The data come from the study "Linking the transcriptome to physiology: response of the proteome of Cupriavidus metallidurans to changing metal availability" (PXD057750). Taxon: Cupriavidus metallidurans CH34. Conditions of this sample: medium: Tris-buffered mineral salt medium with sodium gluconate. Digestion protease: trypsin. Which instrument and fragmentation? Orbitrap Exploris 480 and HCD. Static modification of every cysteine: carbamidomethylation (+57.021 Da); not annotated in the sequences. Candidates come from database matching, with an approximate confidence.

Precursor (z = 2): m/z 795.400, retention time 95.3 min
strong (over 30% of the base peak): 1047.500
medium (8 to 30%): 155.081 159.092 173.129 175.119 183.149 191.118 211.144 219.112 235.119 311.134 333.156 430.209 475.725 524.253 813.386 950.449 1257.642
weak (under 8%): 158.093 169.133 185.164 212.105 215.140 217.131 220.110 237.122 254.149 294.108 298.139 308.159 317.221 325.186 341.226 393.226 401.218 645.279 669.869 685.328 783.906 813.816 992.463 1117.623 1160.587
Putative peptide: FANPLPHQYEFAR
Probability: 99%
Other contenders: none close
Chemical formula: C75H104N20O19 | Calculated monoisotopic mass: 1588.7787 Da | Protein's organism: Cupriavidus metallidurans | Measured neutral mass: 1588.785 Da | Cleavage: one end was not made by the enzyme | Residues the ladder does not order: F1-A2, Y9-E10, F11-A12
Peaks accounted for:
| m/z | ion |
|---|---|
| 1047.500 | y8 |
| 524.253 | y8^2 |
| 1257.642 | y10 |
| 219.112 | b2 |
| 333.156 | b3 |
| 175.119 | y1 |
| 191.118 | a2 |
| 475.725 | y7^2 |
| 813.386 | y6 |
| 235.119 | internal PH |
| 950.449 | y7 |
| 430.209 | b4 |
| 183.149 | internal PL-CO |
| 211.144 | internal PL |
| 685.328 | y5 |
| 1160.587 | y9 |
| 325.186 | internal NPL |
| 212.105 | internal NP |
| 393.226 | y3 |
| 158.093 | y1-NH3 |